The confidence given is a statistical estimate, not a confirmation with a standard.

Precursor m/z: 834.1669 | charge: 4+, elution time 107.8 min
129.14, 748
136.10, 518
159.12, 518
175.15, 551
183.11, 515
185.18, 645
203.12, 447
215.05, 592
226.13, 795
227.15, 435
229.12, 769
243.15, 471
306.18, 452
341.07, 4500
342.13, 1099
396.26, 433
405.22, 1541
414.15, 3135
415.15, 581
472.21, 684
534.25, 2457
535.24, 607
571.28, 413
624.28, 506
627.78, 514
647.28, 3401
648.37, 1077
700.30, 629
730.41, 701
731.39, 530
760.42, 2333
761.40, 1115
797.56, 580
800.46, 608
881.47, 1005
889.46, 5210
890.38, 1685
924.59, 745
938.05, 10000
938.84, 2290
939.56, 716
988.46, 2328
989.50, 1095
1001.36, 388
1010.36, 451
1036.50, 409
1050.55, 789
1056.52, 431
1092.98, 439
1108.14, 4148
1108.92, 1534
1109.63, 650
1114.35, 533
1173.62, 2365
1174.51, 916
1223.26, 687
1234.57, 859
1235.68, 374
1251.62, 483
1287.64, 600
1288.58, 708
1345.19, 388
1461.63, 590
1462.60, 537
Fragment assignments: 938.05 -> b16^2+ | 889.46 -> y7 | 1108.14 -> b19^2+ | 647.28 -> y5 | 414.15 -> b3 | 534.25 -> y4 | 1173.62 -> b20^2+ | 760.42 -> y6 | 988.46 -> y8 | 890.38 -> y7 M+1 | 405.22 -> y3 | 761.40 -> y6 M+1 | 989.50 -> y8 M+1 | 648.37 -> y5 M+1 | 881.47 -> b8 | 1234.57 -> y10 | 1050.55 -> b18^2+ | 939.56 -> y16^2+ | 730.41 -> y12^2+ | 1223.26 -> b21^2+ | 535.24 -> y4 M+1 | 1287.64 -> b22^2+ | 415.15 -> b3 M+1 | 797.56 -> b13^2+ | 175.15 -> y1 | 136.10 -> imm(Y) | 159.12 -> imm(W) | 624.28 -> b5 | 306.18 -> y2 | 203.12 -> y3^2+ | 396.26 -> b3-H2O | 571.28 -> b10^2+ | 1235.68 -> y10 M+1
Top candidate: LYHPISGIEMEWHAPIPQDMVELIEVMR - 99%
Modified residues: none
Formula: C151H233N37O42S3
Calculated monoisotopic mass: 3332.6396 Da
Mass error: -0.3 ppm
Bond coverage: 17 of 27
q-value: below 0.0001
Neutral mass: 3332.638 Da

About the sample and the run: Proteins were subjected to digestion with trypsin. MS/MS on Orbitrap Fusion, fragmentation by HCD. MS2 resolution: low (0.5 m/z tolerance).